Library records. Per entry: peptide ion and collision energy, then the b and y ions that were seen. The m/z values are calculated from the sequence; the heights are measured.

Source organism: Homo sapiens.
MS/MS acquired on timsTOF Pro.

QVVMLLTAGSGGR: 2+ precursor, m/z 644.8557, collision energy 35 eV
BEGIN PEAKS
327.203 (65) b3
504.252 (100) y6
605.300 (23) y7
718.384 (94) y8
831.468 (45) y9
962.509 (29) y10
1061.577 (80) y11
END PEAKS

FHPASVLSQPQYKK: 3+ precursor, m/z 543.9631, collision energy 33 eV
BEGIN PEAKS
540.257 (100) b5
639.325 (63) b6
663.382 (85) y5
673.377 (71) y12^2
878.473 (48) y7
END PEAKS

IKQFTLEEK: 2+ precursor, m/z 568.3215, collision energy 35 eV
BEGIN PEAKS
276.155 (86) y2
370.245 (100) b3
766.398 (54) y6
860.488 (11) b7
894.457 (98) y7
1022.552 (72) y8
END PEAKS

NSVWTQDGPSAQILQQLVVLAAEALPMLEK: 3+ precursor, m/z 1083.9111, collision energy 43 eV
BEGIN PEAKS
301.151 (28) b3
389.239 (46) y3
487.230 (28) b4
536.789 (40) y10^2
588.278 (70) b5
593.331 (11) y11^2
617.333 (100) y5
716.336 (20) b6
730.417 (70) y6
801.454 (61) y7
812.971 (58) y15^2
831.363 (19) b7
888.385 (21) b8
930.496 (50) y8
1001.534 (55) y9
1054.113 (29) y19^2
1072.571 (59) y10
1089.632 (60) y20^2
1143.506 (45) b11
1185.655 (20) y11
1267.699 (33) y24^2
1271.565 (23) b12
1284.723 (22) y12
1331.728 (27) y25^2
1382.252 (29) y26^2
1383.792 (10) y13
1384.649 (45) b13
1497.733 (19) b14
1624.934 (4) y15
1625.792 (15) b15
END PEAKS

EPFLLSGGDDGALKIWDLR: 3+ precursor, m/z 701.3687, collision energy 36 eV
BEGIN PEAKS
288.203 (25) y2
374.171 (37) b3
403.230 (30) y3
487.255 (20) b4
536.319 (43) y9^2
589.309 (38) y4
593.833 (61) y10^2
600.339 (22) b5
679.857 (29) y12^2
702.393 (69) y5
708.367 (63) y13^2
744.393 (23) b7
751.884 (98) y14^2
808.426 (100) y15^2
830.488 (23) y6
864.968 (37) y16^2
938.502 (53) y17^2
943.572 (59) y7
1014.609 (24) y8
1071.631 (14) y9
1186.658 (7) y10
END PEAKS

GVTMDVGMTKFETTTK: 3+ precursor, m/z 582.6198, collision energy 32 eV
BEGIN PEAKS
450.256 (61) y4
572.289 (46) y10^2
621.824 (41) y11^2
679.337 (100) y12^2
726.367 (20) y6
744.857 (72) y13^2
795.381 (82) y14^2
854.462 (25) y7
955.509 (44) y8
1143.571 (22) y10
END PEAKS

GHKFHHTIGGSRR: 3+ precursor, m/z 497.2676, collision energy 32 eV
BEGIN PEAKS
423.212 (75) b7^2
442.246 (100) y8^2
470.251 (60) b4
475.274 (46) y4
510.776 (83) y9^2
532.295 (52) y5
580.291 (88) b11^2
584.310 (83) y10^2
645.379 (59) y6
648.358 (91) y11^2
746.427 (22) y7
883.486 (64) y8
END PEAKS

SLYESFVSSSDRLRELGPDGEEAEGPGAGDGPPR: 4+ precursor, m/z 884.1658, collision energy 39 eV
BEGIN PEAKS
493.229 (100) b4
505.239 (95) y11^2
580.261 (55) b5
669.331 (8) y7
726.353 (59) y8
823.406 (34) y9
880.427 (79) y10
1009.470 (46) y11
1227.575 (77) b22^2
1327.615 (90) b24^2
END PEAKS

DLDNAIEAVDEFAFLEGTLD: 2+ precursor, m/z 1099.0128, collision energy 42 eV
BEGIN PEAKS
405.198 (52) y4
529.225 (71) b5
534.241 (52) y5
642.309 (100) b6
647.325 (58) y6
771.352 (69) b7
794.393 (43) y7
842.389 (89) b8
865.430 (42) y8
941.457 (49) b9
1012.499 (38) y9
1141.541 (9) y10
1185.527 (67) b11
1256.568 (52) y11
1550.701 (51) b14
END PEAKS

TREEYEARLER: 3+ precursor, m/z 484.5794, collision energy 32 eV
BEGIN PEAKS
304.162 (65) y2
322.696 (49) y5^2
417.246 (87) y3
516.241 (96) b4
518.246 (100) b8^2
533.270 (85) y8^2
597.791 (80) y9^2
639.310 (24) b10^2
679.305 (37) b5
808.347 (58) b6
END PEAKS

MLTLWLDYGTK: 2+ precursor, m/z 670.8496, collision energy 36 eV
BEGIN PEAKS
346.180 (79) b3
468.245 (100) y4
583.272 (52) y5
696.356 (58) y6
882.436 (45) y7
995.520 (40) y8
1096.567 (8) y9
1209.651 (39) y10
END PEAKS